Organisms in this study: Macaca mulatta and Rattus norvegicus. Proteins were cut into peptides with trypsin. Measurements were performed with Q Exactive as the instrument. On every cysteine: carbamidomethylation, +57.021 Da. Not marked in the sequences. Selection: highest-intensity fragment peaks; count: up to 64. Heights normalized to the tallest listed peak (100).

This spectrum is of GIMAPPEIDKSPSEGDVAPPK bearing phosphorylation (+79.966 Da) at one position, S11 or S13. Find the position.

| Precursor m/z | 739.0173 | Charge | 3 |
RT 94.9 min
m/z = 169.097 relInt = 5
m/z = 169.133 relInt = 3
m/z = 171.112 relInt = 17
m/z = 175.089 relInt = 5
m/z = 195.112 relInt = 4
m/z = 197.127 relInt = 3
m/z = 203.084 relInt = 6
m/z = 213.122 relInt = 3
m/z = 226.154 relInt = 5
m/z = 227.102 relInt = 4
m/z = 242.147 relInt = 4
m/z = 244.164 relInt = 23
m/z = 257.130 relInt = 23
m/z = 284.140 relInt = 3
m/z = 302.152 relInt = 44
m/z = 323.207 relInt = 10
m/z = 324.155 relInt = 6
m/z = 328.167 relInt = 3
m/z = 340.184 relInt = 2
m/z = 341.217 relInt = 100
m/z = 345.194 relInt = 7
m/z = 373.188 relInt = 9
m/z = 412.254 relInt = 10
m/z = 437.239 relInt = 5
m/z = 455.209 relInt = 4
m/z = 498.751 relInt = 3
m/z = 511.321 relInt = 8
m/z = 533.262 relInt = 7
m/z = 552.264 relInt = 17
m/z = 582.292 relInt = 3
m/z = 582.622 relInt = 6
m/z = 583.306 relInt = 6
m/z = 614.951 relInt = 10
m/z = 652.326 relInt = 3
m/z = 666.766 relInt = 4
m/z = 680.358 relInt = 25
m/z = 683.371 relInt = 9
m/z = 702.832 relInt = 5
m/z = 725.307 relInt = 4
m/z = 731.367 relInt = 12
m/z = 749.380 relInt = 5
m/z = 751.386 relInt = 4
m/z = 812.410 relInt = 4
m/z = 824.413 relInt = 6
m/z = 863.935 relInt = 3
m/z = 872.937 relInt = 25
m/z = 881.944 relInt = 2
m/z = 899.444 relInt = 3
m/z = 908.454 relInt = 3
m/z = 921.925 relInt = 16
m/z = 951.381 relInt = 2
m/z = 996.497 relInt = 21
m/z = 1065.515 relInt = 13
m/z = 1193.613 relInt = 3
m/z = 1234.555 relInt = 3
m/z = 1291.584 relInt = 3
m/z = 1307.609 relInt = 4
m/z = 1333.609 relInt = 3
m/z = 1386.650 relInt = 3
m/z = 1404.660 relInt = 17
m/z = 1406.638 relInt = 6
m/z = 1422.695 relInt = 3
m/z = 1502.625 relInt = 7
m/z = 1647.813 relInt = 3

S11 is the modified position, so the peptide reads GIMAPPEIDKS(ph)PSEGDVAPPK. The fragment evidence, y10²⁺ at 498.751, y9 at 899.444 and y10 at 996.497, agrees with S11 but not with S13.

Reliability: firm, 99%
Ions assigned: {"internal AP": 169.097, "b2": 171.112, "internal MA-CO": 175.089, "internal PP": 195.112, "internal MA": 203.084, "y2-H2O": 226.154, "internal PE": 227.102, "y2": 244.164, "b3-H2O": 284.140, "b3": 302.152, "y3-H2O": 323.207, "internal PPE": 324.155, "internal PEI": 340.184, "y3": 341.217, "a4": 345.194, "b4": 373.188, "y4": 412.254, "internal PPEI": 437.239, "internal PEID": 455.209, "y10²⁺": 498.751, "y5": 511.321, "y11-H3PO4²⁺": 533.262, "internal PPEID": 552.264, "internal PEIDK": 583.306, "internal PPEIDK": 680.358, "y7": 683.371, "y8": 812.410, "y16-H3PO4²⁺": 824.413, "y17-H3PO4²⁺": 872.937, "y9": 899.444, "y18-H3PO4²⁺": 908.454, "y17²⁺": 921.925, "y10": 996.497, "y11-H3PO4": 1065.515, "y12-H3PO4": 1193.613, "y12": 1291.584, "y16-H3PO4": 1647.813}